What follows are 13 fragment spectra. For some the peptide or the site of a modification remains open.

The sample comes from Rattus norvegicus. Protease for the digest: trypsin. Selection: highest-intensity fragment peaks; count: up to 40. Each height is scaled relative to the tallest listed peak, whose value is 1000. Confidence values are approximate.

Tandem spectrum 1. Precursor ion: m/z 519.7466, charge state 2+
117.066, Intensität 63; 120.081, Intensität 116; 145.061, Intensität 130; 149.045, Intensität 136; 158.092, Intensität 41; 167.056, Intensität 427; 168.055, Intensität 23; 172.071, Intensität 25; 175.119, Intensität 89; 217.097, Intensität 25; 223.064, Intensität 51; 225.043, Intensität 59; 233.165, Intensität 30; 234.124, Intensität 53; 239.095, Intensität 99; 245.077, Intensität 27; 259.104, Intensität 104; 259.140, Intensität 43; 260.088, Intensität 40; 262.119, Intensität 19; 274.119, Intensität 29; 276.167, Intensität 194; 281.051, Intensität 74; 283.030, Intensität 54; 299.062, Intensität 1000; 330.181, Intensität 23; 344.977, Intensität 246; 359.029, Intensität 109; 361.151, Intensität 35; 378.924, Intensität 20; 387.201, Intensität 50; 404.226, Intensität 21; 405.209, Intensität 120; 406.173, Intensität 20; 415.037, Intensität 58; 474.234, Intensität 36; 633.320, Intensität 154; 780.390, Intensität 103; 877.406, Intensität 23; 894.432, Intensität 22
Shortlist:
1) SGNFIDQ(deam)TR: firm
PTMs: deamidation on Q7 | Matched intensity: 32% | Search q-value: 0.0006 | Protein match: Uromodulin (Umod, P27590) | Residues whose order the peaks leave open: S1-G2, I5-D6
Ion assignments: [(175.119, "y1"), (276.167, "y2"), (405.209, "y3"), (633.320, "y5"), (780.390, "y6"), (894.432, "y7"), (145.061, "b2"), (259.104, "b3"), (406.173, "b4"), (158.092, "y1-NH3"), (259.140, "y2-NH3"), (387.201, "y3-H2O"), (877.406, "y7-NH3"), (117.066, "a2"), (120.081, "F immonium")]

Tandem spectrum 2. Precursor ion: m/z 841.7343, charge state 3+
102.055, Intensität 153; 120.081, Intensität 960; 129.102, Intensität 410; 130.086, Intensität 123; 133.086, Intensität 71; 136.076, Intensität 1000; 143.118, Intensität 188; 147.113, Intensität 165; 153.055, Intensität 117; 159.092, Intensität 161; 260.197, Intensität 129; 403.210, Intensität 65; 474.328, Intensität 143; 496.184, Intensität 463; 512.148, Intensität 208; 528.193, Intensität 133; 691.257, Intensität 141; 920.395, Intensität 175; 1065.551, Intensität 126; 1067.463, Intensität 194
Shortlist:
1) KTPEDGEYFVEYDGGNTFTILK: good
PTMs: none | Matched intensity: 75% | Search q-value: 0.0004 | Residues whose order the peaks leave open: K1-Y8, V10-Y12, D13-F18, T19-I20
Ion assignments: [(147.113, "y1"), (260.197, "y2"), (474.328, "y4"), (1065.551, "y10"), (920.395, "b8"), (1067.463, "b9"), (129.102, "y1-H2O"), (130.086, "y1-NH3"), (528.193, "internal PEDGE"), (691.257, "internal PEDGEY"), (102.055, "E immonium"), (120.081, "F immonium"), (136.076, "Y immonium")]

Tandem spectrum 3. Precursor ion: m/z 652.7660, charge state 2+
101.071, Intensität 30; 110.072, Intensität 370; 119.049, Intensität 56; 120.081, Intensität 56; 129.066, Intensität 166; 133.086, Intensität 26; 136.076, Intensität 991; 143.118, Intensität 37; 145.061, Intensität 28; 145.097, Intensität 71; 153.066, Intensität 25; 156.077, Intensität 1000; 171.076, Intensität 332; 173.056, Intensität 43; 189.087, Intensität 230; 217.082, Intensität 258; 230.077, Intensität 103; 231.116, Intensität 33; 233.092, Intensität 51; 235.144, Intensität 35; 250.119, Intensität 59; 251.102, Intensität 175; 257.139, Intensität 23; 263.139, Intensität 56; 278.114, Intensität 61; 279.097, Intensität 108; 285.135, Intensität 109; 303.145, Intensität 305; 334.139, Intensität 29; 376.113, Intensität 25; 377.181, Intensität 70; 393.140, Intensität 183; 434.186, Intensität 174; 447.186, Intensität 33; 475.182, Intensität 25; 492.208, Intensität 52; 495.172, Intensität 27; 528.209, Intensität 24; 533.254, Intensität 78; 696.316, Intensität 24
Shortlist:
1) TDYDNYVMFH: firm
PTMs: none | Matched intensity: 82% | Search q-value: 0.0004 | Residues whose order the peaks leave open: T1-D2, Y3-D4
Ion assignments: [(156.077, "y1"), (303.145, "y2"), (434.186, "y3"), (533.254, "y4"), (696.316, "y5"), (217.082, "b2"), (495.172, "b4"), (285.135, "y2-H2O"), (189.087, "a2"), (230.077, "internal DN"), (231.116, "internal VM"), (235.144, "internal YV-CO"), (250.119, "internal NY-CO"), (251.102, "internal DY-CO"), (263.139, "internal YV"), (278.114, "internal NY"), (279.097, "internal DY"), (377.181, "internal NYV"), (393.140, "internal YDN"), (492.208, "internal DNYV"), (110.072, "H immonium"), (120.081, "F immonium"), (136.076, "Y immonium")]

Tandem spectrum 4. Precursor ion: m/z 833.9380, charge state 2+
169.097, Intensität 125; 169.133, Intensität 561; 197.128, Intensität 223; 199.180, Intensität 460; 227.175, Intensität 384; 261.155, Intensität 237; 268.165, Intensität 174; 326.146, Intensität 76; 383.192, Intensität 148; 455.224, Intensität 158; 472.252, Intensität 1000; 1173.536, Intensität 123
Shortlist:
1) LIAPVADDETAVPNNK: good
PTMs: none | Matched intensity: 100% | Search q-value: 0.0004 | Protein match: L-lactate dehydrogenase B chain (Ldhb, P42123) | Residues whose order the peaks leave open: A3-V5, A6-V12, P13-N14, N15-K16
Ion assignments: [(261.155, "y2"), (472.252, "y4"), (1173.536, "y11"), (227.175, "b2"), (455.224, "y4-NH3"), (199.180, "a2"), (169.097, "internal AP"), (169.133, "internal PV-CO"), (197.128, "internal PV"), (268.165, "internal APV"), (326.146, "internal PNN"), (383.192, "internal PVAD")]

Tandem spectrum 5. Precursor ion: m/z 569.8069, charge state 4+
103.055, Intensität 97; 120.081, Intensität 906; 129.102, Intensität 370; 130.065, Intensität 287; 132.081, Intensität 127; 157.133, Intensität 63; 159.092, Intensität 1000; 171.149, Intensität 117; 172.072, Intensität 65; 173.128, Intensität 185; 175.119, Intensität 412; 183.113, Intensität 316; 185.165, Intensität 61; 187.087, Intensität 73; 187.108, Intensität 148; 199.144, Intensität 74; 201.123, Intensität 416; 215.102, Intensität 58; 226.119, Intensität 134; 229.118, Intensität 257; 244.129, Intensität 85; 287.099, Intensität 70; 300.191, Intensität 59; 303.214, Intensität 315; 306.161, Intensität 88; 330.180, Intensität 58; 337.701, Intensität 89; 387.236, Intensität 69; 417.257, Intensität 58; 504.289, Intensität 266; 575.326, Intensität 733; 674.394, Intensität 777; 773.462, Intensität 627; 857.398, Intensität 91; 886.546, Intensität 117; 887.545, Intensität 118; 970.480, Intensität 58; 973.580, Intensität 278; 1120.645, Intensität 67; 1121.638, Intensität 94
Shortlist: no reliable match

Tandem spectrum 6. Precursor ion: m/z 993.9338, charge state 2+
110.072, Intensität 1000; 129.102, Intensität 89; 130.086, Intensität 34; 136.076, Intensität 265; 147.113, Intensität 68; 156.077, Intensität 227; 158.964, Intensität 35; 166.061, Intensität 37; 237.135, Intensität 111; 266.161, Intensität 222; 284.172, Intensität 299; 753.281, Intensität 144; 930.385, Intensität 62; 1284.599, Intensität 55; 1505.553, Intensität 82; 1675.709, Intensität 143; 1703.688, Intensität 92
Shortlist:
1) ADYESHNLYTC(cam)EVVHK with a sodium ion in place of a proton (+21.982 Da) (unlocalised): tentative
Ion assignments: [(147.113, "y1"), (284.172, "y2"), (1284.599, "y10"), (930.385, "b8"), (1505.553, "b12"), (753.281, "b12++"), (1703.688, "b14"), (129.102, "y1-H2O"), (130.086, "y1-NH3"), (266.161, "y2-H2O"), (237.135, "internal VH"), (110.072, "H immonium"), (136.076, "Y immonium")]

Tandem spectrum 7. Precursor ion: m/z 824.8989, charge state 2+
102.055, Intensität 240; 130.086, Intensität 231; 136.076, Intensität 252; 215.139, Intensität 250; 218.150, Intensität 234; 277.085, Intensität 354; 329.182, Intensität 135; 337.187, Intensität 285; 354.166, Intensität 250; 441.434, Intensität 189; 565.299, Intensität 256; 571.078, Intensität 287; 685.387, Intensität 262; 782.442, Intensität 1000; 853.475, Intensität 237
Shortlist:
1) ELEM(ox)YNAPPAAVEAK: good
PTMs: oxidation on M4 | Matched intensity: 89% | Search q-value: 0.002 | Protein match: Prostatic steroid-binding protein C1 (Psbpc1, P02782) | Residues whose order the peaks leave open: E1-N6, P9-E13, A14-K15
Ion assignments: [(218.150, "y2"), (685.387, "y7"), (782.442, "y8"), (853.475, "y9"), (130.086, "y1-NH3"), (329.182, "y3-H2O"), (354.166, "b3-H2O"), (102.055, "a1"), (215.139, "a2"), (277.085, "internal EM(ox)"), (337.187, "internal APPA"), (565.299, "internal PPAAVE"), (136.076, "Y immonium")]

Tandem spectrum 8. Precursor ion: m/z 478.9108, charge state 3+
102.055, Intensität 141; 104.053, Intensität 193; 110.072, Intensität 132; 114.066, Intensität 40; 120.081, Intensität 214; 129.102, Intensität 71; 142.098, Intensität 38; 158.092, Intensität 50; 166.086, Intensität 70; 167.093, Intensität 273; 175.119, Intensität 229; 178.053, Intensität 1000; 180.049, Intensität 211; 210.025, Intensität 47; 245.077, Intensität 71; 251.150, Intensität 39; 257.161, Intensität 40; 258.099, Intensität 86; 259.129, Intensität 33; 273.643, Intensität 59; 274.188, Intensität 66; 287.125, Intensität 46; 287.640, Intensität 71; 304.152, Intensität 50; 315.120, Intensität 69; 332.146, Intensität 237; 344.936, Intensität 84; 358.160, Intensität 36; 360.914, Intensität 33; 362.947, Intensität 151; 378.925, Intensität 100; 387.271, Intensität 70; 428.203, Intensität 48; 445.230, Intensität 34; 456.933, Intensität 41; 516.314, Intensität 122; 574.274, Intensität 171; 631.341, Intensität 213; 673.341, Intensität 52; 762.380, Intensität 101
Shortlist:
1) HH(cam)LEVMDELVR: speculative
2) (cam)-HHLEVMDELVR: speculative
3) H(cam)HLEVMDELVR: speculative
Ion assignments (top candidate): [(175.119, "y1"), (274.188, "y2"), (387.271, "y3"), (516.314, "y4"), (631.341, "y5"), (762.380, "y6"), (332.146, "b2"), (445.230, "b3"), (574.274, "b4"), (287.640, "b4++"), (673.341, "b5"), (158.092, "y1-NH3"), (257.161, "y2-NH3"), (304.152, "a2"), (358.160, "internal DEL"), (102.055, "E immonium"), (104.053, "M immonium"), (110.072, "H immonium")]

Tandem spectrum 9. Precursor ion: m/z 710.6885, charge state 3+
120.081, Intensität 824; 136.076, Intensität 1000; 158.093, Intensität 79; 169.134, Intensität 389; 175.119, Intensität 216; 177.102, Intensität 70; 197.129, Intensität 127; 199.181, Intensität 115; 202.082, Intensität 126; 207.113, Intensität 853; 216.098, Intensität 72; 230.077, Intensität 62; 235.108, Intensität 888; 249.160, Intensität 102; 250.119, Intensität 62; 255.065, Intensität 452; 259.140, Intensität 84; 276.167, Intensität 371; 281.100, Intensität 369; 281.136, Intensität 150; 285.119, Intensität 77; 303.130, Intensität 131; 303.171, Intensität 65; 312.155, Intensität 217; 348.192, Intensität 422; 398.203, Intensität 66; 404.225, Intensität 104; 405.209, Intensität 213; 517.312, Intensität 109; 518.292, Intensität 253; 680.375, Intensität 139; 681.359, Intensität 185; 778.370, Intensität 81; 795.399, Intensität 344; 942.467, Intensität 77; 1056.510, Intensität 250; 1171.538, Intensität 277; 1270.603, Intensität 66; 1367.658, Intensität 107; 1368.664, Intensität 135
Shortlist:
1) AYLISNTPVDGGFNYIQ(deam)TR: firm
PTMs: deamidation on Q17 | Matched intensity: 82% | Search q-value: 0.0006 | Protein match: Prolactin-inducible protein homolog (Pip, O70417) | Residues whose order the peaks leave open: A1-Y2, I4-T7
Ion assignments: [(175.119, "y1"), (276.167, "y2"), (405.209, "y3"), (518.292, "y4"), (681.359, "y5"), (795.399, "y6"), (398.203, "y6++"), (942.467, "y7"), (1056.510, "y9"), (1171.538, "y10"), (1270.603, "y11"), (1367.658, "y12"), (235.108, "b2"), (348.192, "b3"), (158.093, "y1-NH3"), (259.140, "y2-NH3"), (778.370, "y6-NH3"), (207.113, "a2"), (169.134, "internal PV-CO"), (197.129, "internal PV"), (202.082, "internal SN"), (216.098, "internal NT"), (230.077, "internal DGG"), (285.119, "internal SNT-H2O"), (303.130, "internal SNT"), (312.155, "internal PVD"), (120.081, "F immonium"), (136.076, "Y immonium"), (1368.664, "y12 13C")]

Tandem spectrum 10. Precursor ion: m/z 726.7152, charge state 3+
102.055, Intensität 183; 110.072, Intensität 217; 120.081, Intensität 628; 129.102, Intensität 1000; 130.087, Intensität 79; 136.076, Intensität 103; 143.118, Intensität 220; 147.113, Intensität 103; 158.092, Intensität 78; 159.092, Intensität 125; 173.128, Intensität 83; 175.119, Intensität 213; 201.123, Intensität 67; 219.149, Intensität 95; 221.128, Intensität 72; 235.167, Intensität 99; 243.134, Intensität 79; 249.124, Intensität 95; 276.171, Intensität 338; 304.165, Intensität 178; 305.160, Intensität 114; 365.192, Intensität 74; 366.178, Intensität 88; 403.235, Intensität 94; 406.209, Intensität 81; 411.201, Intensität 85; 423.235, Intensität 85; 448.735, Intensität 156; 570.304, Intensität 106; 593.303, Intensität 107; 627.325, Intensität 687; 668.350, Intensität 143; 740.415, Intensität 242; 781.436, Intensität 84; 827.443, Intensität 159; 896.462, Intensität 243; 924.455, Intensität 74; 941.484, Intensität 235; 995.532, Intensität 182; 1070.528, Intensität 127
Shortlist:
1) (cam)-VFVQHIDVLENSLGFTFR: fair
Ion assignments: [(175.119, "y1"), (423.235, "y3"), (570.304, "y4"), (627.325, "y5"), (740.415, "y6"), (827.443, "y7"), (941.484, "y8"), (1070.528, "y9"), (304.165, "b2"), (403.235, "b3"), (668.350, "b5"), (781.436, "b6"), (896.462, "b7"), (448.735, "b7++"), (995.532, "b8"), (158.092, "y1-NH3"), (305.160, "y2-NH3"), (406.209, "y3-NH3"), (924.455, "y8-NH3"), (129.102, "a1"), (276.171, "a2"), (173.128, "internal SL-CO"), (201.123, "internal SL"), (221.128, "internal FT-CO"), (243.134, "internal LE"), (249.124, "internal FT"), (365.192, "internal VQH"), (366.178, "internal HID"), (102.055, "E immonium"), (110.072, "H immonium"), (120.081, "F immonium")]

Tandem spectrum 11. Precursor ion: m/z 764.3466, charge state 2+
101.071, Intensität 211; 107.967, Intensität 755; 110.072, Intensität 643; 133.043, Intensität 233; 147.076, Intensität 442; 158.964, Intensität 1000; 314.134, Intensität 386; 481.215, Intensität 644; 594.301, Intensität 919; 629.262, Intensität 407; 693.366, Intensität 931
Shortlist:
1) NTQHLVPTDTC(cam)NQ: good
PTMs: carbamidomethylation on C11 | Matched intensity: 67% | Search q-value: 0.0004 | Protein match: Odorant-binding protein (Obp1f, P08937) | Residues whose order the peaks leave open: N1-H4, P7-N12
Ion assignments: [(147.076, "y1"), (481.215, "b4"), (594.301, "b5"), (693.366, "b6"), (314.134, "internal PTD"), (101.071, "Q immonium"), (110.072, "H immonium"), (133.043, "C(cam) immonium")]

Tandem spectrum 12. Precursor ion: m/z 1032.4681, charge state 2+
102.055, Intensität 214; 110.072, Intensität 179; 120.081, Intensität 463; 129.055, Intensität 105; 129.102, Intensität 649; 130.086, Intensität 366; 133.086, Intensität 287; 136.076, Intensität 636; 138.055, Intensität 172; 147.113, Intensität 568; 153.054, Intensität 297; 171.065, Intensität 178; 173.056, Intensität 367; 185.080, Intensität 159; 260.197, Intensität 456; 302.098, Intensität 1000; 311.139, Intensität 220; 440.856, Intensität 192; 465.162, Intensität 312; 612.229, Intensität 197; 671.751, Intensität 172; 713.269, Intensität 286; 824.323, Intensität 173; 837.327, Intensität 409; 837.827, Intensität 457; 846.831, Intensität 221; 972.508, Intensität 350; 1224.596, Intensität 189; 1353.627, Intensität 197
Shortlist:
1) DGEYFVEHDGGNTFTILK with a sodium ion in place of a proton (+21.982 Da); the site is not settled: good
Protein match: RCG31930 (Mup4, A0A8I6A4R9)
Ion assignments: [(147.113, "y1"), (260.197, "y2"), (1224.596, "y11"), (173.056, "b2"), (302.098, "b3"), (465.162, "b4"), (612.229, "b5"), (671.751, "b12++"), (129.102, "y1-H2O"), (130.086, "y1-NH3"), (713.269, "b13-H2O++"), (837.327, "b15-H2O++"), (837.827, "b15-NH3++"), (311.139, "internal YF"), (102.055, "E immonium"), (110.072, "H immonium"), (120.081, "F immonium"), (136.076, "Y immonium")]

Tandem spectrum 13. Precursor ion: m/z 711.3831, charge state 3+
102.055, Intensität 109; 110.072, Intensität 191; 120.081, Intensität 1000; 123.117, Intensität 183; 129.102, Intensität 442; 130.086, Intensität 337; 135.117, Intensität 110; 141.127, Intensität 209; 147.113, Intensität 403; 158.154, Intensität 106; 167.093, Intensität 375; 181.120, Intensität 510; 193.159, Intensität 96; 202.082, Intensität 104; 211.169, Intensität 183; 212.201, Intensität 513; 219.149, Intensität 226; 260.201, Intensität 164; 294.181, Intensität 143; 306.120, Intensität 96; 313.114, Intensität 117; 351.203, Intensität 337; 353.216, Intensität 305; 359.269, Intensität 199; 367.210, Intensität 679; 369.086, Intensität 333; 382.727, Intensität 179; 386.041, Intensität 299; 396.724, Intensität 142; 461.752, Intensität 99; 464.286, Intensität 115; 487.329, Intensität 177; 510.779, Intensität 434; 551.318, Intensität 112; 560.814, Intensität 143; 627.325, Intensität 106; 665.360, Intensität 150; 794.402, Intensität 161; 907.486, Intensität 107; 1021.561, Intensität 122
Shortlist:
1) MRVFVQHIDVLENSLGFK: good
PTMs: none | Matched intensity: 37% | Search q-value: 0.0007 | Residues whose order the peaks leave open: M1-V10
Ion assignments: [(147.113, "y1"), (294.181, "y2"), (351.203, "y3"), (464.286, "y4"), (551.318, "y5"), (665.360, "y6"), (794.402, "y7"), (907.486, "y8"), (129.102, "y1-H2O"), (130.086, "y1-NH3"), (102.055, "E immonium"), (110.072, "H immonium"), (120.081, "F immonium")]